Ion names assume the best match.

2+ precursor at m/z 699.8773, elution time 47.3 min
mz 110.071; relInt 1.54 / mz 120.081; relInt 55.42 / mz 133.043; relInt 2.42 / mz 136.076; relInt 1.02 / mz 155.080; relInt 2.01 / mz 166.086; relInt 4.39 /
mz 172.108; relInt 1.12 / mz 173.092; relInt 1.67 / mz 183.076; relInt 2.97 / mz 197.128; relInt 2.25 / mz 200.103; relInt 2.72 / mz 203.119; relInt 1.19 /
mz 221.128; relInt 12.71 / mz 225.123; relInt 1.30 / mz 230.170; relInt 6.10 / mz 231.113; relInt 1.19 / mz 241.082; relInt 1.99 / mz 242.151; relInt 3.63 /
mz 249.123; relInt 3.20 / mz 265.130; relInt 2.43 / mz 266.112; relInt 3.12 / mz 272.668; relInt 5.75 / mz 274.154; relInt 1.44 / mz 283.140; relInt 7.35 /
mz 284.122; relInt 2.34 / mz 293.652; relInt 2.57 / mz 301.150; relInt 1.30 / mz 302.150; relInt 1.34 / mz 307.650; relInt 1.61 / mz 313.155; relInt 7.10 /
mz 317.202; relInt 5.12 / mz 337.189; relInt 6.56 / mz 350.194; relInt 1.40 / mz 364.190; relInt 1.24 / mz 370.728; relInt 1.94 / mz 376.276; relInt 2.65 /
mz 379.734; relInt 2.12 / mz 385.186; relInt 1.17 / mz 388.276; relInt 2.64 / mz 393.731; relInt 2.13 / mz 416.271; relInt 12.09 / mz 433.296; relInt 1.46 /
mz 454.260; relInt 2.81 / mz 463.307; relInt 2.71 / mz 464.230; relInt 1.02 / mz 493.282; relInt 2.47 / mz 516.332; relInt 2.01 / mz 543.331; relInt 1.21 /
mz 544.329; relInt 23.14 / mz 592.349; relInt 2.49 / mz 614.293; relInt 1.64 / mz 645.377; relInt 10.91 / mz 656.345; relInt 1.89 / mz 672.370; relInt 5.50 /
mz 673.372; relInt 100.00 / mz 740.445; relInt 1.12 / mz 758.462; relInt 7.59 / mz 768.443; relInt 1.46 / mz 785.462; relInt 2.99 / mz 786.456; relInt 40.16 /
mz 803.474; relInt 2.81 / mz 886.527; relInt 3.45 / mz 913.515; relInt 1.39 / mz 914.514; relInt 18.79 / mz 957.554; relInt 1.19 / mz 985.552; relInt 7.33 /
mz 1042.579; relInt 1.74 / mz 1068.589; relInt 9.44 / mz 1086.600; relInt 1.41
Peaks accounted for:
m/z 166.086: y1 +F
m/z 313.155: y2 +F
m/z 317.202: b1 +(tmt)-S
m/z 416.271: b2 +V
m/z 544.329: b3 +Q
m/z 673.372: b4 +E
m/z 786.456: b5 +I
m/z 914.514: b6 +Q
m/z 985.552: b7 +A
m/z 1086.600: b8 +T
m/z 656.345: b4-NH3
m/z 768.443: b5-H2O
m/z 1068.589: b8-H2O
m/z 388.276: a2
m/z 516.332: a3
m/z 645.377: a4
m/z 758.462: a5
m/z 957.554: a7
m/z 155.080: int(AT-H2O)
m/z 172.108: int(QA-CO)
m/z 173.092: int(AT)
m/z 200.103: int(QA)
m/z 221.128: int(TF-CO)
m/z 231.113: int(TF-H2O)
m/z 242.151: int(IQ)
m/z 249.123: int(TF)
m/z 283.140: int(QAT-H2O)
m/z 301.150: int(QAT)
m/z 120.081: imm F
m/z 230.170: whole tag
Leading candidate: (tmt)-SVQEIQATFF
Certainty: 0.99
Alternatives: nothing close
Chemical formula: C62[13C]4H100N13[15N]O19; Calculated mass: 1397.7394 Da; Mass error: +0.5 ppm; Share of listed intensity explained: 80%; Bonds covered: 9 of 9; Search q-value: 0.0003; Observed mass: 1397.740 Da; Residues whose order the peaks leave open: none

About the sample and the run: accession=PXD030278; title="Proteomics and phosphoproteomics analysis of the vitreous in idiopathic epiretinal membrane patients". Sample from Homo sapiens. Sample details: material: vitreous humor. The protein sample was treated with trypsin for digestion. Instrument and fragmentation method: Orbitrap Exploris 480, HCD.